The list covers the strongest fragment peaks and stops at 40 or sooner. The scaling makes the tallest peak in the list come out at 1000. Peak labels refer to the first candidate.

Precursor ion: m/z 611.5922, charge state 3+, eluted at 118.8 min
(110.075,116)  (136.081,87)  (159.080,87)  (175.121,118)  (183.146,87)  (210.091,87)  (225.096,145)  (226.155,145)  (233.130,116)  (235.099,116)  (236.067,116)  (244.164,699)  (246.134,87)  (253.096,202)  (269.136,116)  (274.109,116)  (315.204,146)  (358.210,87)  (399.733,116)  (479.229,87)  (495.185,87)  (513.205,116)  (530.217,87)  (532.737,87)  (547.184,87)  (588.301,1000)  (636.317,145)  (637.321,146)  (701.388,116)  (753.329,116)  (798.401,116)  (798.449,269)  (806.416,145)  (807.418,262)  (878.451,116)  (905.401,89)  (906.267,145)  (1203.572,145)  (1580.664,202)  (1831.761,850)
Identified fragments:
mz,ion
225.096,a2
226.155,y2-H2O
244.164,y2
253.096,b2
315.204,y3
513.205,b4
588.301,y6
701.388,y7
798.449,y8
1580.664,y12
Best hit: DHPYC[+305.0682]NPLSADAPK, 0.85
Modifications: glutathionylation on C5 | Calculated monoisotopic mass: 1831.7505 Da | Error: +2.3 ppm | Bond coverage: 7 of 13 | Observed mass: 1831.755 Da | Order not fixed by the main ion series: D1-H2, P3-Y4, C5-N6, S9-D11, P13-K14

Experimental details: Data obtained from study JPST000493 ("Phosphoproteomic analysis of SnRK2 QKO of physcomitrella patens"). Recorded for this sample: organism: Physcomitrella patens. Digestion protease: trypsin. Instrument: TripleTOF 5600.